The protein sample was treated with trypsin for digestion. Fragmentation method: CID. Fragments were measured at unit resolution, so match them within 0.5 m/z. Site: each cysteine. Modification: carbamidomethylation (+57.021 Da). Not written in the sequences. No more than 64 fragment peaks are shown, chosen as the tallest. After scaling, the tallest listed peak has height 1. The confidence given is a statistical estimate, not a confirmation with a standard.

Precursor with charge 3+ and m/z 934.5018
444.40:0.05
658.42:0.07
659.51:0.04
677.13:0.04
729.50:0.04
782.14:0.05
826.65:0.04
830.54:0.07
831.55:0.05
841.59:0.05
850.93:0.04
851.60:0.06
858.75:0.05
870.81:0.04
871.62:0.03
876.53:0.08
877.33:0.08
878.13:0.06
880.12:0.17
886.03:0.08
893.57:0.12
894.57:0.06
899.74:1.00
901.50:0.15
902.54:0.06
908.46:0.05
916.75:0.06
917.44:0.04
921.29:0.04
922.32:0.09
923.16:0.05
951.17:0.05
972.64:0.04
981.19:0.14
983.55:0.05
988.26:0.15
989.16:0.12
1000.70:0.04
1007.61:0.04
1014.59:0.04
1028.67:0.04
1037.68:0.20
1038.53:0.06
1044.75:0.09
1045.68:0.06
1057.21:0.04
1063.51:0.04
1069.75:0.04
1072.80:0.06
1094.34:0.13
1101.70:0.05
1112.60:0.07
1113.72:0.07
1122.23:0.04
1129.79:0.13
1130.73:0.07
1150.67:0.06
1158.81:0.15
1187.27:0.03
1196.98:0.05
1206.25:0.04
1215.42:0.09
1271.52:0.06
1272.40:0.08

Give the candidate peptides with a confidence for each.
MQLLEIITTPETSKDTVATAVDVGLR
Posterior probability: 0.99
Other contenders: nothing close

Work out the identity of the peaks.
444.40 y4+
658.42 y6+
830.54 y8+
1000.70 y10+
1101.70 y11+
880.12 y17++
981.19 y19++
1037.68 y20++
1094.34 y21++
1158.81 y22++
1215.42 y23++
841.59 b7+
850.93 b15++
951.17 b17++
1122.23 b21++
901.50 y9+ or b16++
659.51 y6+ M+1

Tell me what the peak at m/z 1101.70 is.
m/z 1101.70 is due to y11+, that is, the last 11 residues (TVATAVDVGLR), charge 1+.